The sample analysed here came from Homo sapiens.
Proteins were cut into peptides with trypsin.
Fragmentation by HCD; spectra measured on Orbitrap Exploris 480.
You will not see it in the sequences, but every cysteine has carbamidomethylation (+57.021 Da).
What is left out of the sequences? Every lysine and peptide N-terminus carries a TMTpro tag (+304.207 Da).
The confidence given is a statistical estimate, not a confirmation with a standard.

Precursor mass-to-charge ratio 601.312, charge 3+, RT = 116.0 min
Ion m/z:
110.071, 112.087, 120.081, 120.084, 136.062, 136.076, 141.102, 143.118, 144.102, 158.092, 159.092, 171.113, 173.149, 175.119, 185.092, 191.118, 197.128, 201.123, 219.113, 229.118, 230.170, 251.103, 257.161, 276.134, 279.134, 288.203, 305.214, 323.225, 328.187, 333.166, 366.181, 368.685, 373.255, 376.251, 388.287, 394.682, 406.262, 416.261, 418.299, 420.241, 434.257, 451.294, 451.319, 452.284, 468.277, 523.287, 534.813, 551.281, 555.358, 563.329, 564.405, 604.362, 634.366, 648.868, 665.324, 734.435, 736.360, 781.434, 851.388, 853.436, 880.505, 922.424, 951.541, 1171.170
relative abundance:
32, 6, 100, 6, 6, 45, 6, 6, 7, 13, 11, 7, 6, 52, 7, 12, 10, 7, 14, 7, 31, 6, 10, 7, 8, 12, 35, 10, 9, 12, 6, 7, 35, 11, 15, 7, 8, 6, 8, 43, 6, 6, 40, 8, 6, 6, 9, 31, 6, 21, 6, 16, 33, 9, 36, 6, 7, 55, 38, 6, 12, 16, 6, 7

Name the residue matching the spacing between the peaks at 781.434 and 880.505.
Spacing 99.071 -> valine (V), residue mass 99.068.

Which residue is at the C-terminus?
That is arginine (R).

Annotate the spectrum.
y1 +R: 175.119
y2 +L: 288.203
y3 +Q: 416.261
y4 +F: 563.329
y5 +A: 634.366
y6 +F: 781.434
y7 +V: 880.505
y8 +A: 951.541
b1 +D: 420.241
b2 +M: 551.281
b3 +N: 665.324
b4 +A: 736.360
b5 +D: 851.388
b6 +A: 922.424
y1-NH3: 158.092
a2: 523.287
internal AV-CO: 143.118
internal AV: 171.113
internal FA-CO: 191.118
internal FA: 219.113
internal FQ: 276.134
internal FAF: 366.181
imm(R-NH3): 112.087
imm(F): 120.081
cleaved tag: 305.214

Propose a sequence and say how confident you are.
DMNADAVFAFQLR [secure, 99%]

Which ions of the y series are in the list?
y1, y2, y3, y4, y5, y6, y7 and y8.

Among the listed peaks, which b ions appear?
b1, b2, b3, b4, b5 and b6.

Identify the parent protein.
Bifunctional 3'-phosphoadenosine 5'-phosphosulfate synthase 1 (PAPSS1, O43252), residues 409 to 421.